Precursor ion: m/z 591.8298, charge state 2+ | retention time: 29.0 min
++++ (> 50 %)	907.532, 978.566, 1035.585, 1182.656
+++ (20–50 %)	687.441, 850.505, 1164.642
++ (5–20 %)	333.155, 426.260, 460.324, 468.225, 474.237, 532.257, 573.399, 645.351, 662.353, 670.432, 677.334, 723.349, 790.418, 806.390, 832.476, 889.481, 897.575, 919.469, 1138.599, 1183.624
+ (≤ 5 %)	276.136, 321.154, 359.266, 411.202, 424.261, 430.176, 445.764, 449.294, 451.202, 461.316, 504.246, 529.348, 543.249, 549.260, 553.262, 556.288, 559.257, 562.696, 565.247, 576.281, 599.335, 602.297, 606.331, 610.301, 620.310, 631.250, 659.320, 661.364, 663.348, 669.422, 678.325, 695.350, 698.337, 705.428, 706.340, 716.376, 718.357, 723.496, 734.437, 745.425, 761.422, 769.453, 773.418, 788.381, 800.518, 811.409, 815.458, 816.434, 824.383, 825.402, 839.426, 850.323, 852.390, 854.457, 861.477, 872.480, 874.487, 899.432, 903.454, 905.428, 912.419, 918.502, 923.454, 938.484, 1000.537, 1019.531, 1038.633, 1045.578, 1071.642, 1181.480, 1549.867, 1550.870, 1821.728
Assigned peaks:
b(3): 276.136
b(4): 333.155
y(3): 359.266
y(5): 573.399
y(6)-H2O: 669.422
y(6): 687.441
a(7): 695.350
b(7): 723.349
b(8)-H2O: 806.390
y(7): 850.505
y(8): 907.532
b(9)-H2O: 919.469
y(9): 978.566
b(10)-NH3: 1019.531
y(10): 1035.585
precursor: 1182.656
Proposed peptide: FGAGYNLTLVK (prob. 0.99)
Modifications: none
Chemical formula: C56H87N13O15
Monoisotopic mass: 1181.6445 Da
Precursor mass error: +0.5 ppm
Matched intensity: 60%
Cleavages seen: 8 of 10
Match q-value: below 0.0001
Neutral mass: 1181.645 Da

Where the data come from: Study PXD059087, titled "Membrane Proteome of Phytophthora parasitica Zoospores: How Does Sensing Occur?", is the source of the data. The origin of the sample is Phytophthora nicotianae. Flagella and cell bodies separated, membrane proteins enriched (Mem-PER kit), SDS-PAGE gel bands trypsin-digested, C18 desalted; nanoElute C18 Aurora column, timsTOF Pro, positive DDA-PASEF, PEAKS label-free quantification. Digestion: trypsin. Acquisition instrument: timsTOF Pro.